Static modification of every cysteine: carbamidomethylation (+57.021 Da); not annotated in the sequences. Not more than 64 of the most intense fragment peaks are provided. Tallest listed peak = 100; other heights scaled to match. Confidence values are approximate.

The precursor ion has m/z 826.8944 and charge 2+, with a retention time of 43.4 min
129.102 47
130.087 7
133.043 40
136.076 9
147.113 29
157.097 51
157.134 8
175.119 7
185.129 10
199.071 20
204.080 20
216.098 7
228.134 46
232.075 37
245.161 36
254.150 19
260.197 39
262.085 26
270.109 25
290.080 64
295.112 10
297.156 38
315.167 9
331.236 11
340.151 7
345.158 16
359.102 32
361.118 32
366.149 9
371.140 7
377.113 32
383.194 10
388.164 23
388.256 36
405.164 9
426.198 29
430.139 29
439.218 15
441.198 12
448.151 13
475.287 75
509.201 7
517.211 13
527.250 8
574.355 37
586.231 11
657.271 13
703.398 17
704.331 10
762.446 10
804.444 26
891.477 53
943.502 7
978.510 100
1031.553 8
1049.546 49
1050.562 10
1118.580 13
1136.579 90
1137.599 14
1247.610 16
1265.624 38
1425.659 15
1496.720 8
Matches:
  [Carbamyl]-LACESASSTEVSGALK (99%)
Elemental formula: C66H113N19O28S
Calculated mass: 1651.7723 Da
Mass error: +1.2 ppm
From protein: Integrin alpha-M (ITGAM, P11215)
Observed mass: 1651.774 Da
Residues the ladder does not order: none
Ions assigned: 129.102 [a1], 130.087 [y1-NH3], 133.043 [immonium C(cam)], 147.113 [y1], 157.097 [b1], 157.134 [int(AL-CO)], 185.129 [int(AL)], 204.080 [int(AC-CO)], 216.098 [int(SGA)], 228.134 [b2], 232.075 [int(AC)], 260.197 [y2], 262.085 [int(CE-CO)], 290.080 [int(CE)], 315.167 [int(VSGA)], 331.236 [y3], 359.102 [int(CES-H2O)], 361.118 [int(ACE)], 377.113 [int(CES)], 388.164 [b3], 388.256 [y4], 405.164 [int(SSTE)], 448.151 [int(ACES)], 475.287 [y5], 517.211 [b4], 574.355 [y6], 586.231 [b5-H2O], 657.271 [b6-H2O], 703.398 [y7], 704.331 [y14-H2O(2+)], 804.444 [y8], 891.477 [y9], 978.510 [y10], 1049.546 [y11], 1136.579 [y12], 1247.610 [y13-H2O], 1265.624 [y13], 1425.659 [y14]

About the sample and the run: Source species: Homo sapiens. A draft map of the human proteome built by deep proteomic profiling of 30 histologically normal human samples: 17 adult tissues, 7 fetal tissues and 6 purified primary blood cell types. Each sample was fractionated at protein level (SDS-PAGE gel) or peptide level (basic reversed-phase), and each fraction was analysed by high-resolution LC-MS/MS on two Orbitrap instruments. Experimental condition: clinical group: histologically normal; time: adult; material: monocytes; extract: basic reversed-phase peptide fractionation; method: basic reversed-phase fractionation, LTQ Orbitrap Elite; fraction: 23. The digesting enzyme was trypsin. Fragmentation: HCD.